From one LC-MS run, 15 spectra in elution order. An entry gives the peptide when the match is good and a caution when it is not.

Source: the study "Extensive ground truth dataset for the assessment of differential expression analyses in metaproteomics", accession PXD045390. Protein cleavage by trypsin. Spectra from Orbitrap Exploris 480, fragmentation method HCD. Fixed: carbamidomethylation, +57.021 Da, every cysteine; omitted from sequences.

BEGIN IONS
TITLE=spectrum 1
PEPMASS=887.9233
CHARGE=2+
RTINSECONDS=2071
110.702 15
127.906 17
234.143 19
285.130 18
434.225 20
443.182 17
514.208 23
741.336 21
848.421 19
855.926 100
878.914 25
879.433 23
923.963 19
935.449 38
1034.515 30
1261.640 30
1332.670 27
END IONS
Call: TM(ox)GHAGAVVSGGKGDAESK
Assignment confidence: 0.90
Modified residues: oxidation on M2; Molecular formula: C71H119N23O28S; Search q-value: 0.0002; Order taken from the database: T1-H4, G6-V8, G11-D15, A16-E17, S18-K19
Fragment assignments: 234.14 [y2] | 434.23 [y4] | 514.21 [b5] | 741.34 [b8] | 848.42 [y9] | 855.93 [precursor-CH4SO²⁺] | 878.91 [precursor-H2O²⁺] | 935.45 [y10] | 1034.52 [y11] | 1261.64 [y14] | 1332.67 [y15]

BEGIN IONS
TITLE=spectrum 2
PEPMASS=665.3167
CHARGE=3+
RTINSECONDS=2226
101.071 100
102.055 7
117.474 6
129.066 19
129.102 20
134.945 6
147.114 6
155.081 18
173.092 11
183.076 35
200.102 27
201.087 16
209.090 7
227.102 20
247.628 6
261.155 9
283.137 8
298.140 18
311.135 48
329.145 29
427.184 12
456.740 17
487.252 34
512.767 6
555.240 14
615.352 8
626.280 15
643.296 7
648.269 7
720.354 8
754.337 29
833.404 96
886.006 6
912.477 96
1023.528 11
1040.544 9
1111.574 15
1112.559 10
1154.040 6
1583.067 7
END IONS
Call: EAQPEAEQAQPEAKPEGGK
Assignment confidence: 0.99
Modified residues: none; Molecular formula: C83H132N24O33; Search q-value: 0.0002; Order taken from the database: E1-A2, P4-E5, E7-Q8, P11-A13, P15-E16
Fragment assignments: 101.07 [Imm-Q] | 102.06 [a1] | 129.10 [y1-H2O] | 147.11 [y1] | 173.09 [a2] | 183.08 [b2-H2O] | 200.10 [internal AQ] | 201.09 [b2] | 209.09 [internal PE-H2O] | 227.10 [internal PE] | 261.16 [y3] | 298.14 [internal PEA] | 311.14 [b3-H2O] | 329.15 [b3] | 427.18 [internal PEAE] | 456.74 [y9²⁺] | 487.25 [y5] | 555.24 [b5] | 615.35 [y6] | 626.28 [b6] | 720.35 [y14²⁺] | 833.40 [y16²⁺] | 912.48 [y9] | 1023.53 [y10-NH3] | 1040.54 [y10] | 1111.57 [y11]

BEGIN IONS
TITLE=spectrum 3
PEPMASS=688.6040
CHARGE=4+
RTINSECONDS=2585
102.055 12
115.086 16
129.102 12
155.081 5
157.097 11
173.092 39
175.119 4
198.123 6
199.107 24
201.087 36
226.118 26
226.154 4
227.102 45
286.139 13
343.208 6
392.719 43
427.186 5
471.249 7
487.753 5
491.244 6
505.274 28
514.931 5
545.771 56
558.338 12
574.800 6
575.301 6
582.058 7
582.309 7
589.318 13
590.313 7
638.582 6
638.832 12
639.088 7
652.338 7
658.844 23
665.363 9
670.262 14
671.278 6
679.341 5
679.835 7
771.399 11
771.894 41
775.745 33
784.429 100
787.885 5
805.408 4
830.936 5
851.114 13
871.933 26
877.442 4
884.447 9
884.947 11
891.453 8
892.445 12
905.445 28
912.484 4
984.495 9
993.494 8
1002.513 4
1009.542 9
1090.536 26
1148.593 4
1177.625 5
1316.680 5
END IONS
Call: AEPEPPKAEAAPKEEPAPQPESKPAR
Assignment confidence: 0.90
Modified residues: none; Molecular formula: C120H191N33O41; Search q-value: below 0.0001; Order taken from the database: A1-E2, P3-E4, P5-A11, P12-K13, P16-A17, P20-E21, S22-K23, P24-A25
Fragment assignments: 102.06 [Imm-E] | 173.09 [a2] | 175.12 [y1] | 198.12 [internal PQ-CO] | 199.11 [internal EP-CO] | 201.09 [b2] | 226.12 [internal PQ] | 226.15 [internal PK] | 227.10 [internal EP] | 343.21 [y3] | 392.72 [y7²⁺] | 427.19 [b4] | 505.27 [y9²⁺] | 558.34 [y5] | 589.32 [y11²⁺] | 638.58 [y24⁴⁺] | 638.83 [y24⁴⁺ 13C] | 639.09 [y24⁴⁺ 13C2] | 658.84 [b13²⁺] | 775.75 [y22³⁺] | 784.43 [y7] | 787.89 [b15²⁺] | 830.94 [y15²⁺] | 851.11 [y24³⁺] | 871.93 [b17²⁺] | 912.48 [y8] | 984.50 [b19²⁺] | 993.49 [y19-NH3²⁺] | 1009.54 [y9] | 1177.63 [y11] | 1316.68 [b13]

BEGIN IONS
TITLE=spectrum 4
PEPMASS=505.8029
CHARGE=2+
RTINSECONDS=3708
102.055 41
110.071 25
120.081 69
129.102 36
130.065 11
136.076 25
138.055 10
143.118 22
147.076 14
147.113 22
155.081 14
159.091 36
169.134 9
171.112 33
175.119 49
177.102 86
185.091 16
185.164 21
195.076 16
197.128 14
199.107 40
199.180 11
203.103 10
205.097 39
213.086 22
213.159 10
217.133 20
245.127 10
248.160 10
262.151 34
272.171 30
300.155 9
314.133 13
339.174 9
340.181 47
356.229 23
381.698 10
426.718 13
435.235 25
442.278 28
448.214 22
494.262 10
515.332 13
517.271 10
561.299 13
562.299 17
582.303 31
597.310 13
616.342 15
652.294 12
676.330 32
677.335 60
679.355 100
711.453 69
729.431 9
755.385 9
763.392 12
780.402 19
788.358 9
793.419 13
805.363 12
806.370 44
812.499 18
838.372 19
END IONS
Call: TPTPVIINR
Assignment confidence: 0.99
Modified residues: none; Molecular formula: C45H79N13O13; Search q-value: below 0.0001; Order taken from the database: T1-P2, P4-V5, I6-N8
Fragment assignments: 171.11 [a2] | 175.12 [y1] | 199.11 [b2] | 300.16 [b3] | 356.23 [y6²⁺] | 515.33 [y4] | 711.45 [y6] | 812.50 [y7]
Probable co-eluting peptide: GFEDIADSR, 2+, precursor 505.23. Ions: 205.10 [b2] | 262.15 [y2] | 448.21 [y4] | 561.30 [y5] | 676.33 [y6] | 805.36 [y7]

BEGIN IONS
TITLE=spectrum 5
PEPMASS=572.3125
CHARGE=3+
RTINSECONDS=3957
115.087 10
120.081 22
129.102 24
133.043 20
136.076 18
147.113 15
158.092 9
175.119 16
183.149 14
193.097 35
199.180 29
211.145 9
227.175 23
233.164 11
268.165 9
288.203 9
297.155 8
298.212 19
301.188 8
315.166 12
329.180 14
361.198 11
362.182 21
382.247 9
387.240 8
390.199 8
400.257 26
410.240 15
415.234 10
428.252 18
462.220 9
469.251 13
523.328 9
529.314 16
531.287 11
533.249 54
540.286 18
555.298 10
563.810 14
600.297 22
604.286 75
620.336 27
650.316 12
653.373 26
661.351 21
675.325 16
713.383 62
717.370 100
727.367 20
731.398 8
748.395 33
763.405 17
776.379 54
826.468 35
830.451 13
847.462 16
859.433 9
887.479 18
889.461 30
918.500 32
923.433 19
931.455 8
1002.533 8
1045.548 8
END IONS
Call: KPTSGEILLDGQTIDK
Assignment confidence: 0.90
Modified residues: none; Molecular formula: C74H127N19O27; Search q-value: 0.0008; Order taken from the database: K1-E6, G11-Q12, T13-D15
Fragment assignments: 129.10 [y1-H2O] | 147.11 [y1] | 600.30 [b6] | 620.34 [b12²⁺] | 661.35 [y6] | 713.38 [b7] | 776.38 [y7] | 826.47 [b8] | 889.46 [y8]
Probable co-eluting peptide: VGTGIIAGGPM(ox)R, 2+, precursor 572.81. Ions: 175.12 [y1] | 315.17 [b4] | 428.25 [b5] | 533.25 [y5] | 604.29 [y6] | 717.37 [y7] | 830.45 [y8] | 887.48 [y9] | 1045.55 [y11]

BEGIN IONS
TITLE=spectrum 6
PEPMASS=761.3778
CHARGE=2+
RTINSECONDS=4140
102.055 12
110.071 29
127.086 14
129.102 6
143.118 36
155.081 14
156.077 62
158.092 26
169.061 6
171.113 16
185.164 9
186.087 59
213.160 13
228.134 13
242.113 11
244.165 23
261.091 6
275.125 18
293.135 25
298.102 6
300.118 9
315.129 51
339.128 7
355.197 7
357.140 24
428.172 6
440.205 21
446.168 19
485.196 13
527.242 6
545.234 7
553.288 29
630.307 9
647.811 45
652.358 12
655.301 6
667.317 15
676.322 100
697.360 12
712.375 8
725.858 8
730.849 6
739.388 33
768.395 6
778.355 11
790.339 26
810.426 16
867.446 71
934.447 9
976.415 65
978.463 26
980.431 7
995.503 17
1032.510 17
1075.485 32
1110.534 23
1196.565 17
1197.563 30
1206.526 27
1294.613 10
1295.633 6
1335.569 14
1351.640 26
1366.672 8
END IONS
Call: AVGPSDQGASVLFHH
Assignment confidence: 0.99
Modified residues: none; Molecular formula: C67H100N20O21; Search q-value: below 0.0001; Order taken from the database: none
Fragment assignments: 110.07 [Imm-H] | 127.09 [internal GP-CO] | 143.12 [a2] | 155.08 [internal GP] | 156.08 [y1] | 171.11 [b2] | 185.16 [internal VL-CO] | 213.16 [internal VL] | 228.13 [b3] | 242.11 [internal GPS] | 275.13 [y2-H2O] | 293.14 [y2] | 300.12 [internal PSD] | 357.14 [internal GPSD] | 440.21 [y3] | 485.20 [internal PSDQG] | 527.24 [b6] | 553.29 [y4] | 647.81 [y12²⁺] | 652.36 [y5] | 655.30 [b7] | 667.32 [y13-H2O²⁺] | 676.32 [y13²⁺] | 725.86 [y14²⁺] | 739.39 [y6] | 810.43 [y7] | 867.45 [y8] | 995.50 [y9] | 1110.53 [y10] | 1197.56 [y11] | 1294.61 [y12] | 1351.64 [y13] | 1366.67 [b14]
Probable co-eluting peptide: NAEMVWCQEEPK, 2+, precursor 760.83. Ions: 186.09 [b2] | 244.17 [y2] | 315.13 [b3] | 446.17 [b4] | 545.23 [b5] | 630.31 [y5] | 790.34 [y6] | 976.42 [y7] | 1075.49 [y8] | 1206.53 [y9] | 1335.57 [y10]

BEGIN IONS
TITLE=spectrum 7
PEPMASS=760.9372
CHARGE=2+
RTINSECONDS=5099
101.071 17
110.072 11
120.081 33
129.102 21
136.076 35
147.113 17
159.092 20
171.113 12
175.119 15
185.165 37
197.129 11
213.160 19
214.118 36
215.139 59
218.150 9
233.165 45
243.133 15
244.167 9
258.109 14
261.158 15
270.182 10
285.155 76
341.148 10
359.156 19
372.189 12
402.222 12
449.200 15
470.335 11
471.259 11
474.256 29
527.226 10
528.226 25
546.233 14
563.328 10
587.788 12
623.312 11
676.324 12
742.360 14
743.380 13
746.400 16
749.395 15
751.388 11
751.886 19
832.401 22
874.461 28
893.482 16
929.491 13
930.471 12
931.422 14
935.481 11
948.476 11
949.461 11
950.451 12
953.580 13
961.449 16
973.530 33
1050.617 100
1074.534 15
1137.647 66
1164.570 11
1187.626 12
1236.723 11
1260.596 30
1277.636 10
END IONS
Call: VNAVSPGPVETPILK
Assignment confidence: 0.99
Modified residues: none; Molecular formula: C69H117N17O21; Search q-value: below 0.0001; Order taken from the database: V1-N2, G7-T11, P12-L14
Fragment assignments: 129.10 [y1-H2O] | 147.11 [y1] | 214.12 [b2] | 285.16 [b3] | 372.19 [internal NAVS] | 470.34 [y4] | 471.26 [b5] | 953.58 [y9] | 1050.62 [y10] | 1137.65 [y11] | 1236.72 [y12]

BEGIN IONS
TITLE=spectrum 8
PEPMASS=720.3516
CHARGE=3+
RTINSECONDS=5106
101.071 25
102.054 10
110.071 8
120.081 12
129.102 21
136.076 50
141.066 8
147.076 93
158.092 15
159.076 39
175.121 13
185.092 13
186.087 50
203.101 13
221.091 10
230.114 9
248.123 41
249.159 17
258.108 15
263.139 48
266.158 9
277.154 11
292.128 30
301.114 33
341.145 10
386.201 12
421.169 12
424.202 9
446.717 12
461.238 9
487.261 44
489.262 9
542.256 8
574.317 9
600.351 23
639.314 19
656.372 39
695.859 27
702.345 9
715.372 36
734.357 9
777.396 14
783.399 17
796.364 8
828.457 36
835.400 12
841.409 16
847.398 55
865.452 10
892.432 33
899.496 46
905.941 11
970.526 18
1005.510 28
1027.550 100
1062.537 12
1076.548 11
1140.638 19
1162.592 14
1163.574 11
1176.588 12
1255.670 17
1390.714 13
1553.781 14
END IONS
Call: KHGFTYTGIGTNLYQETTGA
Assignment confidence: 0.99
Modified residues: none; Molecular formula: C96H143N25O32; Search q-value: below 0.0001; Order taken from the database: K1-H2, G3-Y6, G19-A20
Fragment assignments: 101.07 [Imm-Q] | 102.05 [Imm-E] | 110.07 [Imm-H] | 120.08 [Imm-F] | 136.08 [Imm-Y] | 147.08 [y2] | 230.11 [y3-H2O] | 248.12 [y3] | 266.16 [b2] | 386.20 [internal IGTN] | 421.17 [internal YQE] | 446.72 [b8²⁺] | 639.31 [b12²⁺] | 695.86 [b13²⁺] | 734.36 [b6] | 777.40 [b14²⁺] | 835.40 [b7] | 841.41 [b15²⁺] | 892.43 [b8] | 905.94 [b16²⁺] | 1005.51 [b9] | 1062.54 [b10] | 1163.57 [b11] | 1390.71 [b13] | 1553.78 [b14]
Probable co-eluting peptide: NADIGAALDIPQSR, 2+, precursor 720.88. Ions: 186.09 [b2] | 301.11 [b3] | 487.26 [y4] | 542.26 [b6] | 715.37 [y6] | 828.46 [y7] | 899.50 [y8] | 970.53 [y9] | 1027.55 [y10] | 1140.64 [y11]

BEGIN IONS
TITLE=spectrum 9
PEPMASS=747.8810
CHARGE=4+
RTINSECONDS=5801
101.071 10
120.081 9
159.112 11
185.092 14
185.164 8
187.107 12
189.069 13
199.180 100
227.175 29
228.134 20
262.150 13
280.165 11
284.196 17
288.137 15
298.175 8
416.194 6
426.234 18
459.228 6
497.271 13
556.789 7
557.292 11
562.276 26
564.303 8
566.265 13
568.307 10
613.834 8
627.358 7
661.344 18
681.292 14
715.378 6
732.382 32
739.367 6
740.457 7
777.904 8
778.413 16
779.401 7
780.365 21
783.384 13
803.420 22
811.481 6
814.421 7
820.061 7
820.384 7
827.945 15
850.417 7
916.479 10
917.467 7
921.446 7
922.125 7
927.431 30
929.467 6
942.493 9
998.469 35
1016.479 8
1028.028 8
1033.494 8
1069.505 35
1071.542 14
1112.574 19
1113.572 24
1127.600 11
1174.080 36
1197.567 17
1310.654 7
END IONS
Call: LIGMVQPALGEHEDKGGEPNLAAVGCLGR
Assignment confidence: 0.90
Modified residues: only the fixed ones; Molecular formula: C127H210N38O41S2; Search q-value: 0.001; Order taken from the database: M4-Q6, P7-L9, G10-E18, P19-L21, G25-R29
Fragment assignments: 101.07 [Imm-Q] | 199.18 [a2] | 227.18 [b2] | 228.13 [internal AVG] | 284.20 [b3] | 288.14 [internal GMV] | 416.19 [internal GMVQ] | 562.28 [y5] | 564.30 [y11²⁺] | 661.34 [y6] | 732.38 [y7] | 803.42 [y8] | 921.45 [y27³⁺] | 1033.49 [y20²⁺] | 1127.60 [y11] | 1174.08 [y23²⁺]

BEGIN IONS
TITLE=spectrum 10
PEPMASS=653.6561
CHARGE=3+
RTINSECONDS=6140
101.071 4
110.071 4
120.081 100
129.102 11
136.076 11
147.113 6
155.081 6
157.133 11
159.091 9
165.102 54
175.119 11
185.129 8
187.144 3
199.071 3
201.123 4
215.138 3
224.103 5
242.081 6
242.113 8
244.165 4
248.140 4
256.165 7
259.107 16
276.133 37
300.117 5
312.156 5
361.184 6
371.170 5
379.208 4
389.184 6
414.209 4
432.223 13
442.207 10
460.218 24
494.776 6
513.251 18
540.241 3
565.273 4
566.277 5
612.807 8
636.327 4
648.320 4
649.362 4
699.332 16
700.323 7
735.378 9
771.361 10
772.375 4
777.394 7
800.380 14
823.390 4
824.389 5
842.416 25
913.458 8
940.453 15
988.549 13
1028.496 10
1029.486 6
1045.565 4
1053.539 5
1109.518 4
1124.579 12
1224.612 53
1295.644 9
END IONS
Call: FQPGSFAPVDLTWGSGHR
Assignment confidence: 0.99
Modified residues: none; Molecular formula: C90H127N25O25; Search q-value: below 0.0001; Order taken from the database: F1-Q2, P3-F6, P8-V9, G14-H17
Fragment assignments: 101.07 [Imm-Q] | 110.07 [Imm-H] | 120.08 [Imm-F] | 155.08 [internal PG] | 159.09 [Imm-W] | 175.12 [y1] | 187.14 [internal LT-CO] | 215.14 [internal LT] | 224.10 [internal PGS-H2O] | 242.11 [internal PGS] | 248.14 [a2] | 259.11 [b2-NH3] | 276.13 [b2] | 312.16 [internal PVD] | 389.18 [internal PGSF] | 460.22 [internal PGSFA] | 513.25 [y5] | 612.81 [y11²⁺] | 648.32 [y12²⁺] | 699.33 [y6] | 800.38 [y7] | 842.42 [y16²⁺] | 913.46 [y8] | 1028.50 [y9] | 1224.61 [y11] | 1295.64 [y12]

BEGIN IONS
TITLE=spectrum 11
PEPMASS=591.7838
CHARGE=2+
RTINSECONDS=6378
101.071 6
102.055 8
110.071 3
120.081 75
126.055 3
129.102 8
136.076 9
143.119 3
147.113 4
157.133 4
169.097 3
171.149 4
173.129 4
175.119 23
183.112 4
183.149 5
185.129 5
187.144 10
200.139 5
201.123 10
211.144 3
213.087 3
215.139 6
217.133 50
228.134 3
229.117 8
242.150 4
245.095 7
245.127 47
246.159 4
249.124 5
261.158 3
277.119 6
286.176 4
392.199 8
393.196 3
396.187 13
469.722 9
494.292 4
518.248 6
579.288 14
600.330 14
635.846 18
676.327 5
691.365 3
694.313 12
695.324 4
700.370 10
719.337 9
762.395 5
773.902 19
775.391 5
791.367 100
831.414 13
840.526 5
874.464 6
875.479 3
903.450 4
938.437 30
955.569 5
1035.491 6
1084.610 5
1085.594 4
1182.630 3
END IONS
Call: FPFPDAFADR
Assignment confidence: 0.99
Modified residues: none; Molecular formula: C57H75N13O15; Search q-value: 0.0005; Order taken from the database: A6-D9
Fragment assignments: 120.08 [Imm-F] | 175.12 [y1] | 213.09 [internal PD] | 217.13 [a2] | 245.13 [b2] | 392.20 [b3] | 396.19 [y7²⁺] | 469.72 [y8²⁺] | 518.25 [y9²⁺] | 579.29 [y5] | 694.31 [y6] | 791.37 [y7] | 938.44 [y8] | 1035.49 [y9]

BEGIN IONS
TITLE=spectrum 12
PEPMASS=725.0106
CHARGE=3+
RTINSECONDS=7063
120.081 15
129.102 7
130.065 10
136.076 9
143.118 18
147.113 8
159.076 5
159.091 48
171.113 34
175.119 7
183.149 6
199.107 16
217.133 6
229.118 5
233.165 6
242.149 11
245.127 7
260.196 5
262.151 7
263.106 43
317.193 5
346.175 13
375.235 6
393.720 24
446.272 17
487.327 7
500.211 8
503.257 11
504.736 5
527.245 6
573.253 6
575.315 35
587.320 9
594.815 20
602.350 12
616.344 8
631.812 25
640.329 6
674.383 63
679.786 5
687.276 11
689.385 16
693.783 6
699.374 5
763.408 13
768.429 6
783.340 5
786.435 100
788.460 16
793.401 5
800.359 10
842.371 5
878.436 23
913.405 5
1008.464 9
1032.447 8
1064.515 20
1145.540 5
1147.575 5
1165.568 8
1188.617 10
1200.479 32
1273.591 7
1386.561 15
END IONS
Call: FEAEHDLADGDWIVEAISR
Assignment confidence: 0.99
Modified residues: none; Molecular formula: C96H141N25O33; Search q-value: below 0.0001; Order taken from the database: F1-L7, D9-D11
Fragment assignments: 120.08 [Imm-F] | 159.09 [Imm-W] | 175.12 [y1] | 245.13 [y2-NH3] | 262.15 [y2] | 375.24 [y3] | 446.27 [y4] | 575.32 [y5] | 674.38 [y6] | 693.78 [b12²⁺] | 842.37 [b7] | 913.41 [b8] | 1200.48 [b11] | 1386.56 [b12]

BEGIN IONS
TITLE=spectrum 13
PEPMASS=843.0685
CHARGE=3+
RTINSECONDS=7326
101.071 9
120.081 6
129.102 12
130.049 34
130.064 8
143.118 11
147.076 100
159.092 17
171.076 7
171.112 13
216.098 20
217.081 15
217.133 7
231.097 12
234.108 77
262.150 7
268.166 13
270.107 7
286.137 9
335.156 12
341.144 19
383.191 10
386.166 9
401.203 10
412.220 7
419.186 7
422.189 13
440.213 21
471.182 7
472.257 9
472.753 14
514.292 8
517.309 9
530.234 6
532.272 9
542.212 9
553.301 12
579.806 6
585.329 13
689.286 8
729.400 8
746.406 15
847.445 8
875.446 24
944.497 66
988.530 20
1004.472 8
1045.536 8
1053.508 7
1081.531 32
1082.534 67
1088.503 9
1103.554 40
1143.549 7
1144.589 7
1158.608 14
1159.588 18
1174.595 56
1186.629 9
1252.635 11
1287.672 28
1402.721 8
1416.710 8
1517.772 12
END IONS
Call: GGTGTDAFNTAIKEWTALGDVSTSQ
Assignment confidence: 0.60
Other possibilities: another sequence or form, 0.40
Fragment assignments: 101.07 [Imm-Q] | 120.08 [Imm-F] | 130.05 [y1-NH3] | 147.08 [y1] | 159.09 [Imm-W] | 216.10 [b3] | 217.08 [y2-NH3] | 234.11 [y2] | 335.16 [y3] | 422.19 [y4] | 471.18 [b6-H2O] | 472.26 [internal WTAL] | 689.29 [b8-H2O] | 1053.51 [b21²⁺] | 1088.50 [b12-H2O]

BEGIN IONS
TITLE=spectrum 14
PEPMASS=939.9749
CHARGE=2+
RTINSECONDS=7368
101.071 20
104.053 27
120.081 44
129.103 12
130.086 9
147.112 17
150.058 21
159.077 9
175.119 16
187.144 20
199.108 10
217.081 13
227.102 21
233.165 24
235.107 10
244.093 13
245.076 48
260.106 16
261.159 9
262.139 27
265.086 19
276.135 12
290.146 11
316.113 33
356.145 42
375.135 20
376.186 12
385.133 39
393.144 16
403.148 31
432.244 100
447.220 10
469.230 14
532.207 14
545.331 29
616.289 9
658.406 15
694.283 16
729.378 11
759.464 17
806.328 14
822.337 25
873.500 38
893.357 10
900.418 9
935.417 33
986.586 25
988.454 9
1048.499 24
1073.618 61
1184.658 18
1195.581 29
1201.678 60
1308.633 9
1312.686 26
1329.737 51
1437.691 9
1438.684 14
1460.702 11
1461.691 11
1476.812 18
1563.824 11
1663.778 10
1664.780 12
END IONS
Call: DEASFQQSLNTLIGLDK
Assignment confidence: 0.99
Modified residues: none; Molecular formula: C81H131N21O30; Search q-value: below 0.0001; Order taken from the database: D1-E2, G14-L15
Fragment assignments: 101.07 [Imm-Q] | 120.08 [Imm-F] | 129.10 [y1-H2O] | 130.09 [y1-NH3] | 147.11 [y1] | 159.08 [internal AS] | 217.08 [a2] | 235.11 [internal SF] | 245.08 [b2] | 262.14 [y2] | 276.14 [internal FQ] | 316.11 [b3] | 385.13 [b4-H2O] | 403.15 [b4] | 432.24 [y4] | 532.21 [b5-H2O] | 545.33 [y5] | 658.41 [y6] | 759.46 [y7] | 806.33 [b7] | 873.50 [y8] | 893.36 [b8] | 986.59 [y9] | 1073.62 [y10] | 1184.66 [y11-NH3] | 1201.68 [y11] | 1329.74 [y12] | 1476.81 [y13] | 1563.82 [y14]

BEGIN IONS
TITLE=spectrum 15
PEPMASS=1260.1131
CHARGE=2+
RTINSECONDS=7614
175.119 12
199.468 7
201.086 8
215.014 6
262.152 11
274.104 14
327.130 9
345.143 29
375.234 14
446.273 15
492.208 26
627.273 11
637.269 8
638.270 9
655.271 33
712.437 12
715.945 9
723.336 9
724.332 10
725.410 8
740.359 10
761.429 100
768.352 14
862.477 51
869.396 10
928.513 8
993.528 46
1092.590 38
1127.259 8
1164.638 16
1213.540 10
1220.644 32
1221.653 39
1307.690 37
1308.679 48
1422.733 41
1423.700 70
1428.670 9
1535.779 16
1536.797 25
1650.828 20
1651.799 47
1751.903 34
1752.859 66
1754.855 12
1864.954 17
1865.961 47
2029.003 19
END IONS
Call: SGEAFYLTDLDSGAVMTPFAALSR
Assignment confidence: 0.99
Modified residues: none; Molecular formula: C112H171N27O37S; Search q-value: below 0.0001; Order taken from the database: S1-E3, L10-D11, G13-A14, P18-A20
Fragment assignments: 175.12 [y1] | 201.09 [internal EA] | 262.15 [y2] | 274.10 [b3] | 327.13 [b4-H2O] | 345.14 [b4] | 375.23 [y3] | 446.27 [y4] | 492.21 [b5] | 627.27 [a6] | 637.27 [b6-H2O] | 655.27 [b6] | 740.36 [a7] | 761.43 [y7] | 768.35 [b7] | 862.48 [y8] | 869.40 [b8] | 993.53 [y9] | 1092.59 [y10] | 1220.64 [y12] | 1221.65 [y12 13C] | 1307.69 [y13] | 1535.78 [y15] | 1650.83 [y16] | 1864.95 [y18]